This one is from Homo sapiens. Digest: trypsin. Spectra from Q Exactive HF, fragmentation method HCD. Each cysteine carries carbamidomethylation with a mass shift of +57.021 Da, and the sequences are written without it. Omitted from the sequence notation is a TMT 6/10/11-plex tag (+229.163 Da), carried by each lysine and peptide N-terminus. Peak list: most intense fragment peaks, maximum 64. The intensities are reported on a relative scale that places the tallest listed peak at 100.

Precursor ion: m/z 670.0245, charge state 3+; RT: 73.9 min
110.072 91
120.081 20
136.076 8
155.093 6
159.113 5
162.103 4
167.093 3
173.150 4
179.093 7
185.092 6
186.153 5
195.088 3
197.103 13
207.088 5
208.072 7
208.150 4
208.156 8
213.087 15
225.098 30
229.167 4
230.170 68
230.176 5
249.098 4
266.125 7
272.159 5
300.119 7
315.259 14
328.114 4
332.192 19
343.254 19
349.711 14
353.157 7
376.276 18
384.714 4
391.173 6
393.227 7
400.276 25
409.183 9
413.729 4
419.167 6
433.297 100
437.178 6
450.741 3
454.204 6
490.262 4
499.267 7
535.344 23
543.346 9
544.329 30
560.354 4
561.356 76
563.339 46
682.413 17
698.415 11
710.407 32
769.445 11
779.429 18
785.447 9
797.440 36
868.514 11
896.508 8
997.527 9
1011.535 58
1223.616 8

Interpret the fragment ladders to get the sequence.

The uncharged mass of the precursor at m/z 670.0245 (3+) is 2007.052 Da.

With water plus a proton (19.018) as the starting point, the y ladder from the C-terminus reads:
y1 376.276: +357.258 = K(+229.16)
y2 433.297: +57.021 = G
y3 561.356: +128.059 = Q
y4 698.415: +137.059 = H
y5 785.447: +87.032 = S
y7 997.527: +212.080 = a gap (could be D + P, in either order)
MH+ - last y ion: 1010.53 = a stretch that the mass alone does not identify

The b-ion series, read from the N-terminus, with a start of 1.007 (one proton):
b1 343.254: +342.247 = L/I with the terminal +229.16
b2 400.276: +57.022 = G
b3 563.339: +163.063 = Y
b4 710.407: +147.068 = F
b5 797.440: +87.033 = S
b6 896.508: +99.068 = V
b7 1011.535: +115.027 = D
b9 1223.616: +212.081 = a gap (could be D + P, in either order)

From these steps alone: LGYFSVD[212.081]SHQGK. Any L could be I.

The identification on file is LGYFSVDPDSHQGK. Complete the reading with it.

212.081: PD, 212.080 by calculation
Peptide mass: 2007.047 Da (calculated).

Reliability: 99%
What each peak is: 110.072 (immonium H), 120.081 (immonium F), 136.076 (immonium Y), 185.092 (internal DP-28), 197.103 (internal SH-28), 207.088 (internal SH-18), 213.087 (internal DP), 225.098 (internal SH), 230.170 (intact tag), 266.125 (internal HQ), 300.119 (internal PDS), 315.259 (a1), 328.114 (internal DPD), 343.254 (b1), 349.711 (y4^2), 353.157 (internal SHQ), 376.276 (y1), 384.714 (y5-17^2), 393.227 (y5^2), 400.276 (b2), 433.297 (y2), 437.178 (internal PDSH), 450.741 (y6^2), 490.262 (y7-18^2), 499.267 (y7^2), 535.344 (a3), 543.346 (y3-18), 544.329 (y3-17), 561.356 (y3), 563.339 (b3), 682.413 (a4), 698.415 (y4), 710.407 (b4), 769.445 (a5), 779.429 (b5-18), 785.447 (y5), 797.440 (b5), 868.514 (a6), 896.508 (b6), 997.527 (y7), 1011.535 (b7), 1223.616 (b9)